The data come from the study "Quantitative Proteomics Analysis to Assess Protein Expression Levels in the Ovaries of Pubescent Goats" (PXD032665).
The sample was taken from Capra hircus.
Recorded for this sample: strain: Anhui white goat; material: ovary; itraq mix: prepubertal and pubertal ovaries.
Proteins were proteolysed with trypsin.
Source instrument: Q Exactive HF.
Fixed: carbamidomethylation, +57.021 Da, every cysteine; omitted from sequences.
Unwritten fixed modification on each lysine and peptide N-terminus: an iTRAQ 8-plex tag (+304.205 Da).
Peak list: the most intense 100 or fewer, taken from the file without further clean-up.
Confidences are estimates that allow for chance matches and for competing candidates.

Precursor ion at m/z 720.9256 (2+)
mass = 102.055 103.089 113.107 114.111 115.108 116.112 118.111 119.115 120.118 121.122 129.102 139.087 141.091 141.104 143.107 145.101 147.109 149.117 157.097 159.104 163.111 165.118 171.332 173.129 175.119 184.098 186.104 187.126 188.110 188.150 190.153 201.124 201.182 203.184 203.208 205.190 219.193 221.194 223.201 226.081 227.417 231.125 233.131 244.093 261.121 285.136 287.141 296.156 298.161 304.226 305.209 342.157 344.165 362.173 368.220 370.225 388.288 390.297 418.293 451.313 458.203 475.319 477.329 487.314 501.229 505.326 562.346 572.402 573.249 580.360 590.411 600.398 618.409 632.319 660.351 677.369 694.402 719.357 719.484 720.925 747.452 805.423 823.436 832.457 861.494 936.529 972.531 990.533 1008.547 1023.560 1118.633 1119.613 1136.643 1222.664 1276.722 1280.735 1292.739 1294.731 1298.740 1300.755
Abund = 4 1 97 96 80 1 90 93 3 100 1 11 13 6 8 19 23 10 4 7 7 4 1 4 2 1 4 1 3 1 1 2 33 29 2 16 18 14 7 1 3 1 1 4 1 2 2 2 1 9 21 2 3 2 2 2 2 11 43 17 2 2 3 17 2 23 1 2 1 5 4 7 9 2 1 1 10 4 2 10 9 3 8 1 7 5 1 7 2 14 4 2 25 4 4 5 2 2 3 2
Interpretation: ISIENEK
How sure: low
Also possible: LSLENEK (low)
Peak labels, taking the likeliest candidate: 102.055 Imm-E | 113.107 tag reporter | 114.111 tag reporter | 115.108 tag reporter | 116.112 tag reporter | 118.111 tag reporter | 119.115 tag reporter | 120.118 tag reporter | 121.122 tag reporter | 305.209 intact tag | 390.297 a1 | 418.293 b1 | 451.313 y1 | 477.329 a2 | 487.314 b2-18 | 505.326 b2 | 562.346 y2-18 | 580.360 y2 | 590.411 a3 | 600.398 b3-18 | 618.409 b3 | 677.369 y3-17 | 694.402 y3 | 720.925 parent^2 | 747.452 b4 | 805.423 y4-18 | 823.436 y4 | 861.494 b5 | 936.529 y5 | 972.531 b6-18 | 990.533 b6 | 1023.560 y6